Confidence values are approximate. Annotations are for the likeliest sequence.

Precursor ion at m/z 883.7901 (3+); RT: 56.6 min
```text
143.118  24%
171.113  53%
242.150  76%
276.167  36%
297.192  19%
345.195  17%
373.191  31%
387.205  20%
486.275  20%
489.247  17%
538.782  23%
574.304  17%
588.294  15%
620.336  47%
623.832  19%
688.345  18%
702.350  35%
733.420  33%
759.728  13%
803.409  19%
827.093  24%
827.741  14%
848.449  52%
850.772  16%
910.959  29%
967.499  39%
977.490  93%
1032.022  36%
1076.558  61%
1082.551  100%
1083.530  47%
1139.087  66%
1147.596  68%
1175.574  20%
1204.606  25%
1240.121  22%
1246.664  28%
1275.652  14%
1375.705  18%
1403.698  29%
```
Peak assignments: 276.167 -> y2 +TR; 620.336 -> y5 +SKE; 733.420 -> y6 +I; 848.449 -> y7 +D; 977.490 -> y8 +E; 489.247 -> y8 2+; 1076.558 -> y9 +V; 538.782 -> y9 2+; 1147.596 -> y10 +A; 574.304 -> y10 2+; 1246.664 -> y11 +V; 623.832 -> y11 2+; 1375.705 -> y12 +E; 910.959 -> y16 2+; 967.499 -> y17 2+ +L; 1032.022 -> y18 2+ +E; 1082.551 -> y19 2+ +T; 1139.087 -> y20 2+ +L; 1204.606 -> y21 2+ +M; 803.409 -> y21 3+; 1240.121 -> y22 2+ +A; 1275.652 -> y23 2+ +A; 171.113 -> b2 +VA; 242.150 -> b3 +A; 373.191 -> b4 +M; 486.275 -> b5 +L; 1175.574 -> b11; 588.294 -> b11 2+; 1403.698 -> b13 +VE; 702.350 -> b13 2+; 143.118 -> a2; 345.195 -> a4; 387.205 -> AAML internal
Shortlist:
  VAAMLTELCKDVEVAVEDISKETR	confident, 99%
Formula: C112H193N29O40S2
Theoretical neutral mass: 2648.3401 Da
Precursor error: +3.2 ppm
Explained intensity: 89%
Cleavages seen: 18 of 23
Taxon: Akkermansia muciniphila

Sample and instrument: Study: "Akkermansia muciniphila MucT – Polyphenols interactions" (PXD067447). The sample under study is from Akkermansia muciniphila ATCC BAA-835. The sample: strain: MucT (ATCC BAA-835); material: cells; medium: basal medium; treatment: vehicle control; time: 12 h. Proteins were digested with trypsin. Acquired on Orbitrap Exploris 480 with HCD.